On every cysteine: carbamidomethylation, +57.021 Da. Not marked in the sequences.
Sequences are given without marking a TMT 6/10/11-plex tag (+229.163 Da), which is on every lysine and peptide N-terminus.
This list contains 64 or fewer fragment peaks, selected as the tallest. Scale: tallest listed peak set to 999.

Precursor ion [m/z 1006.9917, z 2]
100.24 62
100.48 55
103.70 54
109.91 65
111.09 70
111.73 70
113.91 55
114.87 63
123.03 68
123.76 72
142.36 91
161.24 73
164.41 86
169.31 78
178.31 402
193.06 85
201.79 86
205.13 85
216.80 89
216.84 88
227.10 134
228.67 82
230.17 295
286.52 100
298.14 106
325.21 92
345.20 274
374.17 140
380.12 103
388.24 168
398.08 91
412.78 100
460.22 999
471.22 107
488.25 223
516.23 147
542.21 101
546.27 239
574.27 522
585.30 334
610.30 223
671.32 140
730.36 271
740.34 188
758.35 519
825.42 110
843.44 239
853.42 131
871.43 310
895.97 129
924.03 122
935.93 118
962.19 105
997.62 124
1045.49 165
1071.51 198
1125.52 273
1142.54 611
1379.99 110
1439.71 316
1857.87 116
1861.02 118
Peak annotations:
y5: 516.23
y9: 1045.49
y10 +P: 1142.54
y13 +PSL: 1439.71
b1 +D: 345.20
b2 +D: 460.22
b3 +N: 574.27
b4 +P: 671.32
b5 +S: 758.35
b6 +L: 871.43
y10-NH3: 1125.52
b5-H2O: 740.34
b6-H2O: 853.42
a3: 546.27
a5: 730.36
a6: 843.44
int. PE: 227.10
int. PEA: 298.14
int. PFE: 374.17
int. PPFE: 471.22
intact tag: 230.17
Hits:
- DDNPSLPPFERPEAEA | 99%
Mods: only the fixed ones | Chemical formula: C85[13C]4H134N21[15N]O31 | Bonds covered: 8 of 15 | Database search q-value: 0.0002 | Neutral mass: 2011.969 Da | Residues the ladder does not order: P8-R11, P12-A16

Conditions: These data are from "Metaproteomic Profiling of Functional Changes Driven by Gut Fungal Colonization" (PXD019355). The sample comes from Mus musculus. Recorded for this sample: material: jejunal tissue. The digestion used trypsin. Spectra were acquired by HCD fragmentation; the instrument was Orbitrap Fusion Lumos.